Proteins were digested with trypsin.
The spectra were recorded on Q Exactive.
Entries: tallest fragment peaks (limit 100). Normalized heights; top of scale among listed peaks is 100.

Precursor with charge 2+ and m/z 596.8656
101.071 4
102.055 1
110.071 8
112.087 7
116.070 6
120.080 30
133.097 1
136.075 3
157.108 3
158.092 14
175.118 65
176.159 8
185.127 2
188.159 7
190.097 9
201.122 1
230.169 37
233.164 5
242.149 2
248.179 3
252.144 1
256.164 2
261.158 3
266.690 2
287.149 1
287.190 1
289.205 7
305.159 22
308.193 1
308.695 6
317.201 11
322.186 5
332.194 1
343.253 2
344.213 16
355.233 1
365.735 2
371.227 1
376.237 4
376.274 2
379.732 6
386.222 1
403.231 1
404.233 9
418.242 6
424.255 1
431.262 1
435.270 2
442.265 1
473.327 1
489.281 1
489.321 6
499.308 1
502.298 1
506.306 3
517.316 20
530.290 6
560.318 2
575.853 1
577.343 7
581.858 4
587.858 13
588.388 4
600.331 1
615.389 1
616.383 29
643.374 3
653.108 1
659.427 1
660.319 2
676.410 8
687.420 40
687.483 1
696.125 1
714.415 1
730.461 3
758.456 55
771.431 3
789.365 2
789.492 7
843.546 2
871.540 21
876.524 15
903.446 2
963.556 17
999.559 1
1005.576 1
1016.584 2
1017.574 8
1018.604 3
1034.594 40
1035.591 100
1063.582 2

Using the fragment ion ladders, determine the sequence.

Precursor at m/z 596.8656 and 2+, hence neutral mass 1191.717 Da.

Reading from the C-terminal end, the y series starts at water plus a proton (19.018):
y1 175.118: +156.100 = R
y2 322.186: +147.068 = F
y3 435.270: +113.084 = L/I
y4 506.306: +71.036 = A
y5 577.343: +71.037 = A
y6 676.410: +99.067 = V
y7 789.492: +113.082 = L/I
y8 876.524: +87.032 = S
MH+ - last y ion: 316.20 = S with the terminal +229.16

From a start of one proton (1.007), the b ions read from the N-terminal end:
b1 317.201: +316.194 = S with the terminal +229.16
b2 404.233: +87.032 = S
b3 517.316: +113.083 = L/I
b4 616.383: +99.067 = V
b5 687.420: +71.037 = A
b6 758.456: +71.036 = A
b7 871.540: +113.084 = L/I
b8 1018.604: +147.064 = F
Whole peptide (MH+, less water) minus the last b ion: 156.11 = R

Peptide: (tmt)-SSLVAALFR | calculated mass: 1191.718 Da. The steps do not tell L from I, so the letters chosen there are not shown by the ladders.

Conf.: 99%
Explained peaks: 175.118 -> y1 | 758.456 -> b6 | 687.420 -> b5 | 230.169 -> whole tag | 120.080 -> Imm-F | 616.383 -> b4 | 305.159 -> y2-NH3 | 871.540 -> b7 | 517.316 -> b3 | 876.524 -> y8 | 158.092 -> y1-NH3 | 587.858 -> parent-H2O 2+ | 317.201 -> b1 | 404.233 -> b2 | 676.410 -> y6 | 789.492 -> y7 | 577.343 -> y5 | 289.205 -> a1 | 112.087 -> Imm-R-NH3 | 489.321 -> a3 | 418.242 -> y3-NH3 | 322.186 -> y2 | 233.164 -> internal LF-CO | 376.237 -> a2 | 588.388 -> a4 | 261.158 -> internal LF | 506.306 -> y4 | 1018.604 -> b8 | 730.461 -> a6 | 157.108 -> y1-H2O | 435.270 -> y3 | 843.546 -> a7 | 242.149 -> internal VAA | 256.164 -> internal AAL | 560.318 -> y5-NH3 | 185.127 -> internal AL | 659.427 -> a5 | 201.122 -> internal SL | 489.281 -> y4-NH3 | 355.233 -> internal LVAA | 332.194 -> internal ALF | 386.222 -> b2-H2O | 499.308 -> b3-H2O | 371.227 -> internal SLVA | 403.231 -> internal AALF